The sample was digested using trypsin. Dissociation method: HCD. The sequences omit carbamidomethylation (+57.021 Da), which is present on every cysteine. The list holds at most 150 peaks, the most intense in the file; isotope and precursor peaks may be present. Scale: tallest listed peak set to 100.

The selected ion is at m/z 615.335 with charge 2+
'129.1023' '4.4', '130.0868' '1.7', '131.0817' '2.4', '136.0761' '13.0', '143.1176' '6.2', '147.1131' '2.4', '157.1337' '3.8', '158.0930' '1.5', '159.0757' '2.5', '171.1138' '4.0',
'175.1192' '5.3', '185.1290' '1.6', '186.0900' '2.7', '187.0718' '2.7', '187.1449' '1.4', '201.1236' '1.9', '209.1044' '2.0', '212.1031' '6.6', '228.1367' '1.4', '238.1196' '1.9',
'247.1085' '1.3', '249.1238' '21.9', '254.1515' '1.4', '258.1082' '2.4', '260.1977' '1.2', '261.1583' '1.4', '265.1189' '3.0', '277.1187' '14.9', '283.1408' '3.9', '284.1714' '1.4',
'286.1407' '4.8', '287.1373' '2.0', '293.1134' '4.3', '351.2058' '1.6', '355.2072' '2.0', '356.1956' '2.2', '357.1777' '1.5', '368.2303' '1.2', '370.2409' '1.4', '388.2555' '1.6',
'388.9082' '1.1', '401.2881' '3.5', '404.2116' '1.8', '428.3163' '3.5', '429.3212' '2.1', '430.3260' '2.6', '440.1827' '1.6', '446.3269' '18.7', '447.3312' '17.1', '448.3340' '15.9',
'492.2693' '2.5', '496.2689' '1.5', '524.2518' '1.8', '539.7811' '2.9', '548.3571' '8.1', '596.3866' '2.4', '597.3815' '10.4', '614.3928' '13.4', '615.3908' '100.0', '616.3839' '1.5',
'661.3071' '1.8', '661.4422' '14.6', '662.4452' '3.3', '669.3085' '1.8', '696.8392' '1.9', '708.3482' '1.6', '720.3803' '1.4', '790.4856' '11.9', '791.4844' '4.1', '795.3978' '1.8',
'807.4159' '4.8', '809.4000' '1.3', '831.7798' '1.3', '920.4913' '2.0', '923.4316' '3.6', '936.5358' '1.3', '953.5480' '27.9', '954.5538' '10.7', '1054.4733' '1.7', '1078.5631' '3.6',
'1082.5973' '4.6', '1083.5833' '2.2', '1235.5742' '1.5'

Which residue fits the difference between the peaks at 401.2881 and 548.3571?
That is a gap of 147.0690, so it matches phenylalanine (F) (residue mass 147.0684).

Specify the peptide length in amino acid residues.
Its length is 9 residues.

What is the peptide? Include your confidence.
FEYELFLLR, probability 99%

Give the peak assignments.
* 136.08 = Imm-Y
* 158.09 = y1-17
* 175.12 = y1
* 249.12 = a2
* 261.16 = int LF
* 265.12 = int EY-28
* 277.12 = b2
* 293.11 = int EY
* 401.29 = y3
* 440.18 = b3
* 548.36 = y4
* 661.44 = y5
* 662.45 = y5 M+1
* 790.49 = y6
* 791.48 = y6 M+1
* 953.55 = y7
* 954.55 = y7 M+1
* 1082.60 = y8

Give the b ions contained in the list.
b2 and b3.

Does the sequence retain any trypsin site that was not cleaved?
No.

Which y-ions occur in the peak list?
y1, y3, y4, y5, y6, y7 and y8.

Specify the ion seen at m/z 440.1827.
m/z 440.1827 is identified as b3, representing the first 3 residues (FEY), charge 1+.